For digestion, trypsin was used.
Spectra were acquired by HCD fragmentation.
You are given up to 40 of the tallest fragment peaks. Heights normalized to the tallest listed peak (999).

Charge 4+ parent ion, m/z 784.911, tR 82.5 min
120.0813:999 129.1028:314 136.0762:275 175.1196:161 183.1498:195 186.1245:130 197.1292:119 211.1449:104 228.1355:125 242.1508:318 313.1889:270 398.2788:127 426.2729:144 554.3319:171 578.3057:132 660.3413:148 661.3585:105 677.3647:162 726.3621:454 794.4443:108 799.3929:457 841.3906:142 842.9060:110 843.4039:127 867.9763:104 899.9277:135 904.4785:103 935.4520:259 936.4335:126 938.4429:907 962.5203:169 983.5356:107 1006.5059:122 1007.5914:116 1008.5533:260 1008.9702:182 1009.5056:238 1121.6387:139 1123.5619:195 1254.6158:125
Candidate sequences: {"AGLALQPIATALFANSPFTEGKPN(+0.98)GYLSMR": "almost certain, 98%"}
Observed mass: 3135.615 Da; Stretches of unproven order: A1-L3, P7-A11, L12-F13, P17-E20, G21-K22, G25-M29
Matched peaks:
ion	m/z
imm F	120.08
imm Y	136.08
y1	175.12
int. PI-CO	183.15
int. GK	186.12
int. PI	211.14
b3	242.15
b4	313.19
a5	398.28
b5	426.27
b6	554.33
int. PFTEGK	660.34
y6	726.36
y14++	799.39
y7	841.39
y15++	842.91
y15++ iso1	843.40
y16++	899.93
y17++	935.45
y8	938.44
b11	1007.59
y10	1123.56